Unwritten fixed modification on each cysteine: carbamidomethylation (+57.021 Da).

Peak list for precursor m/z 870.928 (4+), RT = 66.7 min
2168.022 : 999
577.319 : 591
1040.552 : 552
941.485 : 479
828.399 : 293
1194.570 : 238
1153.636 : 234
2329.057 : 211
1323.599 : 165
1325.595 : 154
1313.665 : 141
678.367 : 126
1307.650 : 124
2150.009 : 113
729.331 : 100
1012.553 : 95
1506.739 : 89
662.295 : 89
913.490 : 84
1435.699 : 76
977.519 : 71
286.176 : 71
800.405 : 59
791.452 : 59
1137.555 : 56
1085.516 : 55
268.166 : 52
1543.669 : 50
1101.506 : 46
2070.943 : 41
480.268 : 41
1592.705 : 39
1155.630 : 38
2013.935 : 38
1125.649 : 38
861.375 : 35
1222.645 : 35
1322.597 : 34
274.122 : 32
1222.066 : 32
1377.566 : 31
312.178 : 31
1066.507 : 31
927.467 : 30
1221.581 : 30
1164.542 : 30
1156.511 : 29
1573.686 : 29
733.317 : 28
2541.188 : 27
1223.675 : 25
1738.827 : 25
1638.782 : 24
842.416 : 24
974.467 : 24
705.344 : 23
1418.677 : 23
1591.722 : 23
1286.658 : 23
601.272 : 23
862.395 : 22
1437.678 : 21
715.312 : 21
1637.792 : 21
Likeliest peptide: WREEQVLVICPGSSTTMAQLGCGELTPPAHR
Estimated confidence: very high, 99%
Molecular formula: C148H238N44O47S3 | Matched intensity: 75% | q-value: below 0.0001 | Protein: Chromatin remodeling complex subunit (SMACR_09332, A0A8S8ZGI1) | Position in protein: 8-38 | Taxon: Sordaria macrospora | Observed mass: 3479.683 Da | Residues the ladder does not order: W1-E4, P11-G12, S13-T15, G23-E24, P28-A29, H30-R31
Explained peaks:
y21	2168.022
y5	577.319
b8	1040.552
b7	941.485
b6	828.399
y11	1194.570
b9	1153.636
b10	1313.665
y6	678.367
y12	1307.650
y21-H2O	2150.009
b5	729.331
a8	1012.553
y14	1506.739
a7	913.490
y13	1435.699
y9	977.519
a6	800.405
y7	791.452
y10	1137.555
y4	480.268
y19	2013.935
int. IC	274.122
y2	312.178
y22++	1164.542
y16	1738.827
y30-H2O++	1638.782
y13-NH3	1418.677
b4	601.272
y15	1637.792

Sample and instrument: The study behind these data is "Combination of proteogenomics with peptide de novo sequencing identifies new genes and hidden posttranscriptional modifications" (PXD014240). Sample species: Sordaria macrospora. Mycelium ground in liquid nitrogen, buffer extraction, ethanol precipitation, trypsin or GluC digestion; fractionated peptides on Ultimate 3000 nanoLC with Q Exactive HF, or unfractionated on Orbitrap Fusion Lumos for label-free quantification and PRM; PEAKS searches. Recorded for this sample: strain: R19027 (wild type); genotype: wild type; genome: PRJNA391581; material: mycelium; time: 7 days; medium: BMM liquid medium; method: trypsin digestion, pH 8. Digestion enzyme: trypsin.